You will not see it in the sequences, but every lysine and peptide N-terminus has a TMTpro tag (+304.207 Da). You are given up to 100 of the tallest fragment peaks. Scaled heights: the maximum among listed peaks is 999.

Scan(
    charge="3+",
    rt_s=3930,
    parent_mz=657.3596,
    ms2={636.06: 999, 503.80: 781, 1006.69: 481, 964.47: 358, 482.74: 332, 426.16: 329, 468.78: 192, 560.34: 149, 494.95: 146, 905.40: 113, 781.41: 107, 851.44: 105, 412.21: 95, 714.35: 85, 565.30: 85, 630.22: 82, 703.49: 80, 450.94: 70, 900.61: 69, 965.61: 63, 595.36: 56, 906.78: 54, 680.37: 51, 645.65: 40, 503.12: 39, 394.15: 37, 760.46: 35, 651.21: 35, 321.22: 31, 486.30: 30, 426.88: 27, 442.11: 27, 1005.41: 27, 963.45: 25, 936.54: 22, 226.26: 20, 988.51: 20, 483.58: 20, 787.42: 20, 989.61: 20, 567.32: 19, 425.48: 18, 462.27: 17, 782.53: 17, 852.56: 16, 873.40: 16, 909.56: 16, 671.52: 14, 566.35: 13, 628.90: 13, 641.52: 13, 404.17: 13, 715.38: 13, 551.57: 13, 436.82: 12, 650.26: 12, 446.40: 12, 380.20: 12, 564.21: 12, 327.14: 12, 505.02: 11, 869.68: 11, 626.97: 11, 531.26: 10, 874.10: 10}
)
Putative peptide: VYM[+15.9949]HLPQTDNK
Conf.: 0.99
Modifications: oxidation on M3 | Mass error: -0.9 ppm | Explained intensity: 62% | Bond coverage: 8 of 10 | Neutral mass: 1969.057 Da | Residues whose order the peaks leave open: V1-Y2, P6-Q7
Annotation: {"y1++": 226.26, "y2+": 565.30, "y3+": 680.37, "y4+": 781.41, "y6+": 1006.69, "y6++": 503.80, "y7++": 560.34, "y9+++": 468.78, "b3+": 714.35, "b4+": 851.44, "b4++": 426.16, "b5+": 964.47, "b5++": 482.74, "b7++": 595.36, "b9++": 703.49, "b10++": 760.46, "y6-H2O+": 988.51, "y6-H2O++": 494.95, "y2+ iso1": 566.35, "b3+ iso1": 715.38, "y4+ iso1": 782.53, "b4+ iso1": 852.56, "b5+ iso1": 965.61}

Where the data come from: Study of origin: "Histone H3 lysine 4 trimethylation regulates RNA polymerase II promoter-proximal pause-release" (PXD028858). Source species: Mus musculus. Conditions of this sample: strain: E14 embryonic stem cells, DPY30-mAID; material: cells; extract: immunoprecipitate; mixed conditions: vehicle (DMSO) 0 h and auxin 8 h; anti-RNA polymerase II and IgG control pull-downs. The digest was prepared with trypsin. Which instrument and fragmentation? Orbitrap Fusion Lumos and CID. Fragments were measured at unit resolution, so match them within 0.5 m/z.